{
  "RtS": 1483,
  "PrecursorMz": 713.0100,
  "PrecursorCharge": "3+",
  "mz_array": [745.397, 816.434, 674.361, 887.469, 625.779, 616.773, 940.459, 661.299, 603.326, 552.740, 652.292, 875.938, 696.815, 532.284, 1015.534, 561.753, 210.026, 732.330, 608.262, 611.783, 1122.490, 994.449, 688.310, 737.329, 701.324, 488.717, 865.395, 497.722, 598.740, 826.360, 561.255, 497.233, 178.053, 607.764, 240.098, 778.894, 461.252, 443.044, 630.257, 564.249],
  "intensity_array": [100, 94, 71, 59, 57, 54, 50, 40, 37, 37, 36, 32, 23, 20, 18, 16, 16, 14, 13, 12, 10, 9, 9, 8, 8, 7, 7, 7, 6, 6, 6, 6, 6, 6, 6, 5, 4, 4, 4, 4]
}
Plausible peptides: {"EQEGHRQEQQAAAAAAASQR": "99%"}
PTMs: none; Bond coverage: 14 of 19; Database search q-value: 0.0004; Order not fixed by the main ion series: E1-Q2, G4-H5, A17-R20
Matched peaks: b(2)-H2O (240.098), y(4) (461.252), b(8)-H2O 2+ (488.717), b(8) 2+ (497.722), y(5) (532.284), b(9)-H2O 2+ (552.740), b(9) 2+ (561.753), y(6) (603.326), b(10)-H2O 2+ (616.773), b(10) 2+ (625.779), b(11)-H2O 2+ (652.292), b(11) 2+ (661.299), y(7) (674.361), b(12)-NH3 2+ (688.310), b(12) 2+ (696.815), b(13) 2+ (732.330), b(6) (737.329), y(8) (745.397), y(15) 2+ (778.894), y(9) (816.434), b(7) (865.395), y(17) 2+ (875.938), y(10) (887.469), y(18) 2+ (940.459), b(8) (994.449), y(11) (1015.534), b(9) (1122.490)

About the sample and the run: Taxon: Chlamydomonas reinhardtii. Experimental condition: material: isolated lipid droplets; treatment: nitrogen starvation; genotype: wild type. Digestion enzyme: trypsin. MS instrument: Q Exactive HF.